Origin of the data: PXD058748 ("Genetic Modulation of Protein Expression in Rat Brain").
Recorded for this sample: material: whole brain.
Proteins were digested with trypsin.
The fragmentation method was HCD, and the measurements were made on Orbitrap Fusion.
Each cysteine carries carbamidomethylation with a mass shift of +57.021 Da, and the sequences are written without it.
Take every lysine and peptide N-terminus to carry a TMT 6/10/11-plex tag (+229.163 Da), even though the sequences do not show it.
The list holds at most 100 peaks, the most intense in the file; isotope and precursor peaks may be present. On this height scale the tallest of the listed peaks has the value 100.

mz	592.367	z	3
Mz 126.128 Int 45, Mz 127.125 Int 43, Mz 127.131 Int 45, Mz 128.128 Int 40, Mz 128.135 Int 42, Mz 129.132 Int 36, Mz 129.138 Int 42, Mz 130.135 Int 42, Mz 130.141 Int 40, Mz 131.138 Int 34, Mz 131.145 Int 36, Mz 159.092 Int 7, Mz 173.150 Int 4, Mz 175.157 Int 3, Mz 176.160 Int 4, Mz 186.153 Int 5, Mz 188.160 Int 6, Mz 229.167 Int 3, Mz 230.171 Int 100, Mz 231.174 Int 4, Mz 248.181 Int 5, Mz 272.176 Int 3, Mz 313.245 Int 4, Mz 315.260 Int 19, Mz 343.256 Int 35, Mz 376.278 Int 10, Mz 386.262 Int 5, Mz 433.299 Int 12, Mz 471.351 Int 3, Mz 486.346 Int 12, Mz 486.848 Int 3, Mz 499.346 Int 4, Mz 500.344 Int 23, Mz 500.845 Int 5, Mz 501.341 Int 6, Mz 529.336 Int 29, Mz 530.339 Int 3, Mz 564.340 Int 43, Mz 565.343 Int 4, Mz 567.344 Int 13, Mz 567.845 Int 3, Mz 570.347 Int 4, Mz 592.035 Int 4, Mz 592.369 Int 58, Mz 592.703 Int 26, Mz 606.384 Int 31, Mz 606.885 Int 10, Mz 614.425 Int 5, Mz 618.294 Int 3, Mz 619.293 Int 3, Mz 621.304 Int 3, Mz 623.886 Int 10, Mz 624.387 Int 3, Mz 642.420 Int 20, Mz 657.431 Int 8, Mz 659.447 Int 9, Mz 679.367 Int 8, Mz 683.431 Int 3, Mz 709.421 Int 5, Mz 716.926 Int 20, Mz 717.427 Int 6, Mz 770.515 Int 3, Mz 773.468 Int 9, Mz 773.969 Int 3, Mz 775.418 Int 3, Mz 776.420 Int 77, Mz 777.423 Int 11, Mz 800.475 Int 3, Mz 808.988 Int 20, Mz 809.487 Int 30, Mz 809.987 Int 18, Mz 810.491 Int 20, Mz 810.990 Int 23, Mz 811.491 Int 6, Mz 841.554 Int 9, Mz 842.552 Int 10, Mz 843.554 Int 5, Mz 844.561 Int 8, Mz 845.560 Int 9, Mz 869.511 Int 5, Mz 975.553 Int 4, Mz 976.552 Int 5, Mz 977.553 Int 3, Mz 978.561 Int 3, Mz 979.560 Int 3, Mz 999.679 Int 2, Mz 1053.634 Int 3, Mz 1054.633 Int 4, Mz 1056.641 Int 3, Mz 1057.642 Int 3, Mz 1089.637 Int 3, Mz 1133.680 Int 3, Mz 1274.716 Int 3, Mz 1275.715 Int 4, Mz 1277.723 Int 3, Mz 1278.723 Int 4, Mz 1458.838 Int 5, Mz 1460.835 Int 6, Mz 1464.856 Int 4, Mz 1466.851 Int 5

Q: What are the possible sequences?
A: LWLKPDMGK (99%)

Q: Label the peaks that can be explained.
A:
376.278,y1
433.299,y2
564.340,y3
679.367,y4
776.420,y5
1133.680,y6
567.344,y6^2
623.886,y7^2
716.926,y8^2
343.256,b1
529.336,b2
642.420,b3
999.679,b4
500.344,b4^2
606.384,b6^2
315.260,a1
501.341,a2
614.425,a3
592.369,precursor^3
471.351,internal LK
570.347,internal KPD
657.431,internal WLK
683.431,internal LKPD
159.092,imm W
230.171,whole tag
126.128,reporter ion
127.125,reporter ion
127.131,reporter ion
128.128,reporter ion
128.135,reporter ion
129.132,reporter ion
129.138,reporter ion
130.135,reporter ion
130.141,reporter ion
131.138,reporter ion
131.145,reporter ion
231.174,whole tag iso1
500.845,b4^2 iso1
530.339,b2 iso1
565.343,y3 iso1
567.845,y6^2 iso1
592.703,precursor^3 iso1
606.885,b6^2 iso1
624.387,y7^2 iso1
717.427,y8^2 iso1
777.423,y5 iso1

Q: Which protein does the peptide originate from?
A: Rabphilin-3A (Rph3a, P47709), residues 582 to 590.